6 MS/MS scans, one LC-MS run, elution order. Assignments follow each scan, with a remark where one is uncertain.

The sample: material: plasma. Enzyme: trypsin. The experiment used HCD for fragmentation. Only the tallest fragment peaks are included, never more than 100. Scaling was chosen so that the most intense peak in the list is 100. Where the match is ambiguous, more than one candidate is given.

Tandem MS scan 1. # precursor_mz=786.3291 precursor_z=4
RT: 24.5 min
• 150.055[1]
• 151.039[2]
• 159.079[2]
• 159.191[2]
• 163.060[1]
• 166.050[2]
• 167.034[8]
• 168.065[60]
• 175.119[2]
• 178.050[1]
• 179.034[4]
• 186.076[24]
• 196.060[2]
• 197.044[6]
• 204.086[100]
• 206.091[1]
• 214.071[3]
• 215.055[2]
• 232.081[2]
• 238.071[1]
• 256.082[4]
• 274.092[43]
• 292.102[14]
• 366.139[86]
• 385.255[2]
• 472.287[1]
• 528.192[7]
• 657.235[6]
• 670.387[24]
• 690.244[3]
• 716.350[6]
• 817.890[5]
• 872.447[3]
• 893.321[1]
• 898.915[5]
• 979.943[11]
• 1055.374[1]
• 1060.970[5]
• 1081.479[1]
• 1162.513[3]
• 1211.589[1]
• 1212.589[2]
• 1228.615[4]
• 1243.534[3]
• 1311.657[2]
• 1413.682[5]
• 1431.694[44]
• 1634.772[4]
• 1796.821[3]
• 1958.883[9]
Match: EN[Glycan:HexNAc4Hex5NeuAc1]ISDPTSPLR (confidence 0.90)
Molecular formula: C124H204N20O73; Calculated monoisotopic mass: 3141.2866 Da; Matched intensity: 88%; Observed mass: 3141.287 Da
Peak annotations:
mz,ion
168.065,HexNAc-2H2O
175.119,y1
186.076,HexNAc-H2O
204.086,HexNAc
274.092,NeuAc-H2O
292.102,NeuAc
366.139,HexHexNAc
385.255,y3
472.287,y4
528.192,Hex2HexNAc
657.235,HexHexNAcNeuAc
670.387,y6
716.350,Y1++
817.890,Y2++
872.447,y8
898.915,Y3++
979.943,Y4++
1060.970,Y5++
1228.615,Y0
1431.694,Y1
1634.772,Y2
1796.821,Y3
1958.883,Y4

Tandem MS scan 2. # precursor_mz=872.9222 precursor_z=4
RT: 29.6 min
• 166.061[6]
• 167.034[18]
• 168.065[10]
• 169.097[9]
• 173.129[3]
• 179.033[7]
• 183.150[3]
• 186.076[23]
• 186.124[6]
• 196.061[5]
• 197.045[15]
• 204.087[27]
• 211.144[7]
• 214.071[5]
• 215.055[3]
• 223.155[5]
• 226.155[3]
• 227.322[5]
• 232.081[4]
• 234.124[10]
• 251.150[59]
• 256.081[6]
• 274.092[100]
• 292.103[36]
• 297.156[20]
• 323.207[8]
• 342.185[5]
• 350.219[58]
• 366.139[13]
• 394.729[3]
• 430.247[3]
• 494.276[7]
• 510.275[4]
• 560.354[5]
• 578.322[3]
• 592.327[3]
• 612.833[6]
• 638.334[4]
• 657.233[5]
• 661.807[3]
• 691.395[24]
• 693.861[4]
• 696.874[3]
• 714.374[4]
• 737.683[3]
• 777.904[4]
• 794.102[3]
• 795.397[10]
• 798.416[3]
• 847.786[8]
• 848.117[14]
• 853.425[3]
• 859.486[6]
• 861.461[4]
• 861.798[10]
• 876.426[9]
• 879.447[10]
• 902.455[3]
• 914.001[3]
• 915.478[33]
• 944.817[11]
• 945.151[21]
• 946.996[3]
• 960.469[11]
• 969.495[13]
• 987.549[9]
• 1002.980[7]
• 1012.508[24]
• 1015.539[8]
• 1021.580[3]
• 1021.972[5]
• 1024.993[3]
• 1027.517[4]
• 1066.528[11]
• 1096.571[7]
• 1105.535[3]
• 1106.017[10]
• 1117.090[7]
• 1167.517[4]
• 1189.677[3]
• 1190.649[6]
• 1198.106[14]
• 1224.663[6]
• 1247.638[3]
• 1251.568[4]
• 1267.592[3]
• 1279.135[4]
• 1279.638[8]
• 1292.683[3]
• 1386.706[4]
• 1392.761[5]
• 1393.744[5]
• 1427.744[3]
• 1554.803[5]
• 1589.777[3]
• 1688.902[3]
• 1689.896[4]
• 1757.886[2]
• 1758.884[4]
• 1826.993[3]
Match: unidentified
Observed mass: 3487.660 Da

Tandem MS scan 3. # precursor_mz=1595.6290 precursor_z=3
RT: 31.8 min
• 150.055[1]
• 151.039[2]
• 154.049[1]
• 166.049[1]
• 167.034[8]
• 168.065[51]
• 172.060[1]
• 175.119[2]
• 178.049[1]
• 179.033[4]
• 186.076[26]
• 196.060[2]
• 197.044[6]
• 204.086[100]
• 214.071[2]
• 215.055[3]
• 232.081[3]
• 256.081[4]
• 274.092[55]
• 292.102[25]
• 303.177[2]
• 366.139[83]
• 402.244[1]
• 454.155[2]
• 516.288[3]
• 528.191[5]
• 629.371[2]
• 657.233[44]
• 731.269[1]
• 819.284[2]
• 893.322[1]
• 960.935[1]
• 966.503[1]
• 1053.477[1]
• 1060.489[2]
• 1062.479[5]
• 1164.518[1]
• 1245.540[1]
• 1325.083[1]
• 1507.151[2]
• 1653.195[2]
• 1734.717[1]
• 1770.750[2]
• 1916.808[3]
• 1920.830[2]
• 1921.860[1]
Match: QNQC[Carbamidomethyl]FYNSSYLNVQR plus an N-glycan near 2864 Da; its composition is open (confidence 0.90)
Observed mass: 4783.865 Da
Peak annotations:
mz,ion
168.065,HexNAc-2H2O
175.119,y1
186.076,HexNAc-H2O
204.086,HexNAc
303.177,y2
366.139,HexHexNAc
402.244,y3
516.288,y4
528.191,Hex2HexNAc
629.371,y5
960.935,Y0++
966.503,y8
1062.479,Y1++

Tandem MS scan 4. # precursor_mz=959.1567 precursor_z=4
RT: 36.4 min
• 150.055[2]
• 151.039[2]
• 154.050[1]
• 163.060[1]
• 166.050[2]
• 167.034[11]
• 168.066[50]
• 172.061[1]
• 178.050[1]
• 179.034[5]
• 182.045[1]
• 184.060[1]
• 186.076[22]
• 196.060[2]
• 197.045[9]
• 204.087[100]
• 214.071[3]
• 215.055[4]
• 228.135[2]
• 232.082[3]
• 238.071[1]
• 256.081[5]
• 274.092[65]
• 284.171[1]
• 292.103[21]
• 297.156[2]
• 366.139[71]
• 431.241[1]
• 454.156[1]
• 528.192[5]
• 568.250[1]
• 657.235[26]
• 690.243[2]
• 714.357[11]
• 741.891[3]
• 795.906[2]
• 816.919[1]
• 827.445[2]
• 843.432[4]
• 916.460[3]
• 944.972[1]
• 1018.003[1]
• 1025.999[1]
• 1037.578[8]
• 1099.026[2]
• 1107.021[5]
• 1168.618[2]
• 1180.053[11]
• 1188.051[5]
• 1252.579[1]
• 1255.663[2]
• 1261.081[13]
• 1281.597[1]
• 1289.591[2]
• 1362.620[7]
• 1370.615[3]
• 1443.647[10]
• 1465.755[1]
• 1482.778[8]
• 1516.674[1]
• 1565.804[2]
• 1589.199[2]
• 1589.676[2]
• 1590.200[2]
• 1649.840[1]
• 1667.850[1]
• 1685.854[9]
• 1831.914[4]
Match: N[Glycan:HexNAc4Hex5Fuc1NeuAc2]LSMPLLPADFHK (confidence 0.90)
Molecular formula: C158H253N23O83S; Calculated monoisotopic mass: 3832.6004 Da; Matched intensity: 78%; Observed mass: 3832.598 Da
Peak annotations:
mz,ion
168.066,HexNAc-2H2O
186.076,HexNAc-H2O
204.087,HexNAc
228.135,b2
274.092,NeuAc-H2O
284.171,y2
292.103,NeuAc
297.156,b3-H2O
366.139,HexHexNAc
431.241,y3
528.192,Hex2HexNAc
568.250,PADFH internal
657.235,HexHexNAcNeuAc
714.357,y6
741.891,Y0++
827.445,y7
843.432,Y1++
916.460,Y1+Fuc++
944.972,Y2++
1018.003,Y2+Fuc++
1025.999,Y3++
1037.578,y9
1107.021,Y4++
1168.618,y10
1188.051,Y5++
1255.663,y11
1482.778,Y0
1685.854,Y1
1831.914,Y1+Fuc

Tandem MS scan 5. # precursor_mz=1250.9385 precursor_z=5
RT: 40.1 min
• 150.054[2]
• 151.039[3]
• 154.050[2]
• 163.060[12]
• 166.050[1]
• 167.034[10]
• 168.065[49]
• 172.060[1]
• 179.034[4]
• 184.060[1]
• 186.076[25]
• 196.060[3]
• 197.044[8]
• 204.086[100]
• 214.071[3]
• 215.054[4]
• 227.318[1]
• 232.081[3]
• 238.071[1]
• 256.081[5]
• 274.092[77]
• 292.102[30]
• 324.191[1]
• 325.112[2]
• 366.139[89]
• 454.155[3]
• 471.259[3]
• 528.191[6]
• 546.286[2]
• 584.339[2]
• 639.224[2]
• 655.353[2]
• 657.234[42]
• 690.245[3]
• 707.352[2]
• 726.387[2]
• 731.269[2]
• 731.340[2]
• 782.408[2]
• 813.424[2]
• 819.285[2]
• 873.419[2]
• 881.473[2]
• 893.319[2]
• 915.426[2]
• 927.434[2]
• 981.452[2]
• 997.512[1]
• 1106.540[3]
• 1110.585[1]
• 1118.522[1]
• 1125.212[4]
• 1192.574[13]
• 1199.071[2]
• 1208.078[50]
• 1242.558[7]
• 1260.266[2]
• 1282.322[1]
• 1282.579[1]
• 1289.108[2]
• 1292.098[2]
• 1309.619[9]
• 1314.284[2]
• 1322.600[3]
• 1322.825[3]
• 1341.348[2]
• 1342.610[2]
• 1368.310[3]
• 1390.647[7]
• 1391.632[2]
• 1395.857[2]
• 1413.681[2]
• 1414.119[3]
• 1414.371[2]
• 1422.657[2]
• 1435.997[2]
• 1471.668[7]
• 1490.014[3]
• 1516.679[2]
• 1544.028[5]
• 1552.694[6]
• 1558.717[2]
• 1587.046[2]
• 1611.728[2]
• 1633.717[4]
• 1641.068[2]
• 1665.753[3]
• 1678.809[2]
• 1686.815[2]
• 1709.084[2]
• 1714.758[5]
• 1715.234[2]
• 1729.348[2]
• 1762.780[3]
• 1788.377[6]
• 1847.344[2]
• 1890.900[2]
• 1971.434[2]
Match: FSLLGHASISC[Carbamidomethyl]TVENETIGVWRPSPPTC[Carbamidomethyl]EK plus an N-glycan near 2878 Da; its composition is open (confidence 0.90)
Observed mass: 6249.656 Da
Peak annotations:
mz,ion
168.065,HexNAc-2H2O
186.076,HexNAc-H2O
204.086,HexNAc
274.092,NeuAc-H2O
292.102,NeuAc
366.139,HexHexNAc
528.191,Hex2HexNAc
655.353,b6
657.234,HexHexNAcNeuAc
707.352,y12++
726.387,b7
731.340,y6
813.424,b8
873.419,b16++
915.426,y8
927.434,y16-NH3++
1192.574,Y1+++
1260.266,Y2+++
1314.284,Y3+++
1368.310,Y4+++
1413.681,y12
1686.815,Y0++
1788.377,Y1++

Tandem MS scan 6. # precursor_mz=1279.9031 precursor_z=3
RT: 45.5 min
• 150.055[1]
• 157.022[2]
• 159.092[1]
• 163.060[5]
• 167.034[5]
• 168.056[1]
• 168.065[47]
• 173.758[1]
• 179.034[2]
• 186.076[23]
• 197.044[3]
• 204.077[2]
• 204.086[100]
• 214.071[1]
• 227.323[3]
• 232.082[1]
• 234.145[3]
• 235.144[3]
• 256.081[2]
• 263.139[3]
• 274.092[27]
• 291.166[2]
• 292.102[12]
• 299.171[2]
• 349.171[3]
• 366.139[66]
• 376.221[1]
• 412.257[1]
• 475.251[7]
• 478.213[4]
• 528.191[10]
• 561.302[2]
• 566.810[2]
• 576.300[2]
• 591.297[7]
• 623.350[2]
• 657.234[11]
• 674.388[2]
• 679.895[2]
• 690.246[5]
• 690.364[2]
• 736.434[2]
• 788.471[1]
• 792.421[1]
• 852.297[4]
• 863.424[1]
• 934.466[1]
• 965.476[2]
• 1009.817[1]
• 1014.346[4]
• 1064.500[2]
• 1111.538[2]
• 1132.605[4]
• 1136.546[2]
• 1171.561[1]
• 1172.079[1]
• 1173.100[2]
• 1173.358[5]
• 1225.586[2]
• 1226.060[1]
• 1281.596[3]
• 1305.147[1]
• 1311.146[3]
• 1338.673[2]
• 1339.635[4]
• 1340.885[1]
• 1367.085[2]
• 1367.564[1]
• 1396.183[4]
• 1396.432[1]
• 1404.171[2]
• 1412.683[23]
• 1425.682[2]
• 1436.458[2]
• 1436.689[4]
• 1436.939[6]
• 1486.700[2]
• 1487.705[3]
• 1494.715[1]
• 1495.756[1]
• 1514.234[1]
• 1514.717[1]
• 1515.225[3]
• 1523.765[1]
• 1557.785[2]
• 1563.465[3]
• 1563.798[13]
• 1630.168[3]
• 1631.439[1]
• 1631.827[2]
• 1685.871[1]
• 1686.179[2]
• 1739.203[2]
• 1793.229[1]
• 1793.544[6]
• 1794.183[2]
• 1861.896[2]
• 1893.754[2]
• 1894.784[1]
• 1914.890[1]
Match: VYLQGLIDC[Carbamidomethyl]YLFGNSSTVLEDSK, glycosylated (about 1216 Da of glycan, composition uncertain) (confidence 0.90)
Observed mass: 3836.687 Da
Peak annotations:
mz,ion
168.065,HexNAc-2H2O
186.076,HexNAc-H2O
204.086,HexNAc
234.145,y2
235.144,a2
263.139,b2
299.171,LQG internal
349.171,y3
366.139,HexHexNAc
376.221,b3
412.257,LQGL internal
478.213,y4
528.191,Hex2HexNAc
561.302,b5
591.297,y5
674.388,b6
690.364,y6
965.476,y9
1009.817,Y2+++
1136.546,y11
1171.561,y21-NH3++
1225.586,b10
1311.146,Y0++
1338.673,b11
1412.683,Y1++
1914.890,b17-NH3